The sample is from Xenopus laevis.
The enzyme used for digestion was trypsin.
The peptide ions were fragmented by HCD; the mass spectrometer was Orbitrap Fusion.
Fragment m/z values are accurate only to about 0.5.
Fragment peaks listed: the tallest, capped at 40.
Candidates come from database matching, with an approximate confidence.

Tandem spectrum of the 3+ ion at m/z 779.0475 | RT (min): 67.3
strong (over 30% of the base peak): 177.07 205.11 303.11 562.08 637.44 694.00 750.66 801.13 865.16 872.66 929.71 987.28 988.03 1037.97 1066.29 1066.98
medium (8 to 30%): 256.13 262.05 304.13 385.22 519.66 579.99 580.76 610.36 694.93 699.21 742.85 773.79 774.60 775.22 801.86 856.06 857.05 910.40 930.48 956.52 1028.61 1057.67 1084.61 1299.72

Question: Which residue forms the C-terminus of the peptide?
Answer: That is arginine (R).

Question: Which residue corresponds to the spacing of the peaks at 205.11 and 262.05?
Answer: Observed 56.94, residue mass 57.02, matched to glycine (G).

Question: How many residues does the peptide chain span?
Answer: Residue count: 21.

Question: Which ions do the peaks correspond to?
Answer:
y2	303.11
y6	775.22
y10++	579.99
y11++	637.44
y12++	694.00
y13++	750.66
y14++	801.13
y15++	865.16
y16++	929.71
y17++	987.28
y18++	1037.97
y19++	1066.29
b2	205.11
b3	262.05
y15-H2O++	856.06
y18-H2O++	1028.61
a2	177.07

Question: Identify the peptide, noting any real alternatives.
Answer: GFGTDEQTIIDVVANRSNDQR
Assignment confidence: firm

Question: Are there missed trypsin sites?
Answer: The number of missed sites is 1: after R16.